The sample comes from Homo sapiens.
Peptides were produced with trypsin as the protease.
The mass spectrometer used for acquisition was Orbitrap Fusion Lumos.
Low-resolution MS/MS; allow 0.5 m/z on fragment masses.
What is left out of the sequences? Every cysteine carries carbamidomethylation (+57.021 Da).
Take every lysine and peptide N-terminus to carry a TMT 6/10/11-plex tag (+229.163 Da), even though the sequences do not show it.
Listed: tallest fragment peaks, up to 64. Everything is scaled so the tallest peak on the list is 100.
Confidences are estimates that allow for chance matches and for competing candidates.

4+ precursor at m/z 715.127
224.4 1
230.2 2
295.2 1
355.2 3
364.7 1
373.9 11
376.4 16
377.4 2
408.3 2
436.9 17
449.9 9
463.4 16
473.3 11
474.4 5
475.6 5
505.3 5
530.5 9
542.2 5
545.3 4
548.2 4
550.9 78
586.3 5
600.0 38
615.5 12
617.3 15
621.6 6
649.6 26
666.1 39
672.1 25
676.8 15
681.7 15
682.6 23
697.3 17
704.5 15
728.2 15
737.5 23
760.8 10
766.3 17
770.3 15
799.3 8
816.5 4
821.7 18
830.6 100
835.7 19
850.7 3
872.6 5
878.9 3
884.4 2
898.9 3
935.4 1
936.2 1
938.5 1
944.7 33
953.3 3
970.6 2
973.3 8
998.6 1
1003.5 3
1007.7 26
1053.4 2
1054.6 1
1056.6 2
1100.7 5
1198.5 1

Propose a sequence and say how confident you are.
EKEVDGLLTSEPMGS(+79.97)PVSSK
Probability: 0.95
Alternative assignments: none

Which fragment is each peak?
y5(2+) 373.9, y1 376.4, y1+i 377.4, y7-98(2+) 436.9, y2 463.4, b5(2+) 530.5, y9(2+) 600.0, b7(2+) or y10-98(2+) 615.5, y4 649.6, b8(2+) 672.1, b10(2+) or y13-98(2+) 766.3, b11-18(2+) 821.7, b11(2+) 830.6, y7-98 872.6, b12(2+) 878.9, b4 or b13(2+) 944.7, y7 970.6, b14(2+) 973.3, y8-98 1003.5, y9-98 1100.7

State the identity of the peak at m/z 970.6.
m/z 970.6 is labelled y7, which refers to the last 7 residues (GSPVSSK), charge 1+.

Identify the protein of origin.
Ataxin-2-like protein (ATXN2L, Q8WWM7), residues 580 to 599.

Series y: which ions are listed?
y1, y2, y4, y5, y7 and y9.